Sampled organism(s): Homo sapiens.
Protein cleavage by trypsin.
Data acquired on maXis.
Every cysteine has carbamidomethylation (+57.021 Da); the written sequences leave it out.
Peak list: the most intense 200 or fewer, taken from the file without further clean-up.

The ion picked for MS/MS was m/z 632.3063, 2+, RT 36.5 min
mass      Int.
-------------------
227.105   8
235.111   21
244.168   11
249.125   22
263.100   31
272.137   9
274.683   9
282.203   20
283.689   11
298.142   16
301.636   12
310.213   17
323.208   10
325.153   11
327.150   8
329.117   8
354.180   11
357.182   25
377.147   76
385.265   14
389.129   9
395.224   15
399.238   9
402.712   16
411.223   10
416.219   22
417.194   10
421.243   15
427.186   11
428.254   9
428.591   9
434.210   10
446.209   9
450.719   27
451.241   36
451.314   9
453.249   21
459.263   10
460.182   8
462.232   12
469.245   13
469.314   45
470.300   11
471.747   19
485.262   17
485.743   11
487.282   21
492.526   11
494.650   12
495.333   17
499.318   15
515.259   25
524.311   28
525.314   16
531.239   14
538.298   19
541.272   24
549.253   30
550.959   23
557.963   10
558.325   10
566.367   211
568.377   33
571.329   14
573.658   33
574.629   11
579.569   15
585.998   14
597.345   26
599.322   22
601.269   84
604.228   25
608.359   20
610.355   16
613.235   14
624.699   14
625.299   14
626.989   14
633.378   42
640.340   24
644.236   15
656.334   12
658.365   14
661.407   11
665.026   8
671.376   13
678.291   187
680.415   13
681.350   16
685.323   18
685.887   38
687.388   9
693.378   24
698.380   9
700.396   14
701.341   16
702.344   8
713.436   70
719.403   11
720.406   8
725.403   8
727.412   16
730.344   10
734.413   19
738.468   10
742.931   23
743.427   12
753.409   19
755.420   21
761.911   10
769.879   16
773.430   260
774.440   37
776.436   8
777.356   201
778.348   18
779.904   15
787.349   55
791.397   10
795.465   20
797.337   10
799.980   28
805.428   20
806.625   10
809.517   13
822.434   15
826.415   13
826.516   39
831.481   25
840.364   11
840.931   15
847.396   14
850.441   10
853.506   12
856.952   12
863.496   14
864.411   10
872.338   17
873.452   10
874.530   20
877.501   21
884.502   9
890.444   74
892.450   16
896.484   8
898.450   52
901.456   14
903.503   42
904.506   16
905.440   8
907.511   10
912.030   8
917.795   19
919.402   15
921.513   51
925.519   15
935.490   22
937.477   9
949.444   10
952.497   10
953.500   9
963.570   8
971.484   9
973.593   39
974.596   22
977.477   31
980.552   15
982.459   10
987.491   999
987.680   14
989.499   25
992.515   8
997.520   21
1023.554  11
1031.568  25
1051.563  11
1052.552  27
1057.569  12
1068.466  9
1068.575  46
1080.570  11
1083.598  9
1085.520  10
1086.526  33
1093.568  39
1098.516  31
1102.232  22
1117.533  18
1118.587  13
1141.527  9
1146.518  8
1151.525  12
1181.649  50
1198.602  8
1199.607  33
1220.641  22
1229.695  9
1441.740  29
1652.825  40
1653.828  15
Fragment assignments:
987.49  y8
777.36  y6
678.29  y5
890.44  y7
1098.52  y9-H2O
549.25  y4
249.13  a2
685.32  internal PLVEDM
310.21  internal PLV
531.24  y4-H2O
469.25  b4-H2O
485.74  y8-NH3++
417.19  y3-NH3
Candidate: FEPLVEDMQR
Probability: 0.99
Monoisotopic mass: 1262.5965 Da
Precursor mass error: +1.2 ppm
Share of listed intensity explained: 30%
Backbone bonds with an ion: 5 of 9
Organism: Homo sapiens
Observed mass: 1262.598 Da
Peptide ends: one end was not made by the enzyme
Residues whose order the peaks leave open: F1-E2, D7-R10